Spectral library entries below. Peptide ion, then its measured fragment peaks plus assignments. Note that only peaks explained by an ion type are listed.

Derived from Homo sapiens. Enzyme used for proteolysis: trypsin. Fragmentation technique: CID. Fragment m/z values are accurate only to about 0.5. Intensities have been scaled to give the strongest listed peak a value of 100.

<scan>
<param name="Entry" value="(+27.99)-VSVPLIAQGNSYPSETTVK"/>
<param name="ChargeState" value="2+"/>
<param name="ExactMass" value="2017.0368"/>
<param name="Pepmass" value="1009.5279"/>
<mz>708.42 738.92 743.39 761.38 844.08 853.15 893.58 902.53 924.53 925.61 989.71 1094.66 1125.53 1182.66 1239.73 1257.74 1258.71 1293.75 1310.72 1363.64 1381.74 1687.96</mz>
<abundance>10 8 9 100 33 43 12 7 13 5 10 25 8 33 45 25 5 5 9 15 21 6</abundance>
<assignment>"b7" "y14-H2O²⁺" "y7-H2O" "y7" "y16-H2O²⁺" "y16²⁺" "b9" "y17²⁺" "y8" "y8 iso1" "b10-H2O" "b11" "y10" "y11" "b12-H2O" "b12" "b12 iso1" "y12-NH3" "y12" "y13-H2O" "y13" "y16-NH3"</assignment>
</scan>
Confidence in the match: probable